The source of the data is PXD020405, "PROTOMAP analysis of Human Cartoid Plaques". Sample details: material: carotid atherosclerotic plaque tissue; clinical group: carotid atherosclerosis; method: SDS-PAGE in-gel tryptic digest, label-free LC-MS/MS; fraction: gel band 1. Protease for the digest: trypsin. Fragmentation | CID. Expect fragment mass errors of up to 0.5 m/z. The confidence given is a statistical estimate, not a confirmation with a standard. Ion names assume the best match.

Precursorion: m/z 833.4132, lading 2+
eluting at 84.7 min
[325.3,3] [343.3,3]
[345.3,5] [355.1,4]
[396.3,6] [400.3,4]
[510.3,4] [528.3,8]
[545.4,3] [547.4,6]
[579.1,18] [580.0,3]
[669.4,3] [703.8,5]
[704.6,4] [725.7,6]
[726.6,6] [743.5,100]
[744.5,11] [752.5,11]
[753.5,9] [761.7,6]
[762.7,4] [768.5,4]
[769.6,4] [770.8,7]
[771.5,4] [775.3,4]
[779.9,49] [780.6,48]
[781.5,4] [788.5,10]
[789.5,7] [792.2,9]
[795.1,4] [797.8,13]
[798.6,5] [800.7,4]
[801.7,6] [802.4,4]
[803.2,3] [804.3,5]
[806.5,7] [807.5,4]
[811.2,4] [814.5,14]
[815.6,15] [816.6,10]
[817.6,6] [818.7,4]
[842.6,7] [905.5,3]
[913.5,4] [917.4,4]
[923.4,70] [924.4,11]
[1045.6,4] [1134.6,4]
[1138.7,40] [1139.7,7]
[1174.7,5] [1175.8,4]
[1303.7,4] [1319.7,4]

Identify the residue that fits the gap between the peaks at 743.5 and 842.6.
The separation is 99.1, consistent with valine (V) at residue mass 99.1.

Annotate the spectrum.
y7 at 743.5, b9 at 923.4, y11 at 1138.7, y7 isotope at 744.5, b9 isotope at 924.4, b5 at 528.3, b8-H2O at 806.5, y11 isotope at 1139.7, y8 at 842.6, y5 at 547.4, b5-H2O at 510.3, y9 at 913.5, b4 at 400.3, b3 at 343.3, b9-H2O at 905.5, b3-H2O at 325.3

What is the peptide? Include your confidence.
[+27.9949]-DAQGQPQAVPVSGDLR
Estimated probability: 85%
Alternative assignments: something else (15%)

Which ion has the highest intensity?
m/z 743.5 corresponds to y7, i.e. the last 7 residues (PVSGDLR), charge 1+.

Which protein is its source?
Tenascin-X (TNXB, P22105), residues 3298 to 3313.

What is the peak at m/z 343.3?
m/z 343.3 is b3: the first 3 residues (DAQ), charge 1+.